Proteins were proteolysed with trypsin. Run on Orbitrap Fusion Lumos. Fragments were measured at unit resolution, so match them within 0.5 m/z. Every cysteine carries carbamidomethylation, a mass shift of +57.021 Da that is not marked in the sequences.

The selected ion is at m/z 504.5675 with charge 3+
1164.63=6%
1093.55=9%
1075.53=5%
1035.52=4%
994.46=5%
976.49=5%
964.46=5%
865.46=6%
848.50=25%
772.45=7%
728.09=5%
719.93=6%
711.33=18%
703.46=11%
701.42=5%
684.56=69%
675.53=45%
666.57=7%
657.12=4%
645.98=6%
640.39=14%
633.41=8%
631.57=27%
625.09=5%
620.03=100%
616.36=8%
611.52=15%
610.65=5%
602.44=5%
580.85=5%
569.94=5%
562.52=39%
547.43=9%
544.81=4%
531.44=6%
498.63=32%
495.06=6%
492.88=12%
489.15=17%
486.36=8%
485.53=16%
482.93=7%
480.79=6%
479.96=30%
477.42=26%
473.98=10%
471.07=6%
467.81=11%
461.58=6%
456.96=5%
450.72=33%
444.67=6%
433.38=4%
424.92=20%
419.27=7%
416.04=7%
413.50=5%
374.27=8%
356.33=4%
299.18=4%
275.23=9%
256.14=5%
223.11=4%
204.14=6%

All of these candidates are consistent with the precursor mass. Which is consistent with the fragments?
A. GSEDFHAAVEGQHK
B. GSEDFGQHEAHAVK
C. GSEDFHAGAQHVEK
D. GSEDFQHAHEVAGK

It's D: GSEDFQHAHEVAGK. b and y ions that find a matching peak: 7 for A, 7 for B, 9 for C and 15 for D.

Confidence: confident
Ion assignments:
y2	204.14
b3-H2O	256.14
y3	275.23
y4	374.27
y8++	424.92
y9-H2O++ or y13-H2O+++	479.96
y9++	489.15
parent-H2O+++	498.63
y10++	562.52
b10++	569.94
y11++	620.03
y6	640.39
y12-H2O++	675.53
y12++	684.56
y7	711.33
y13++	728.09
y8	848.50
y9	976.49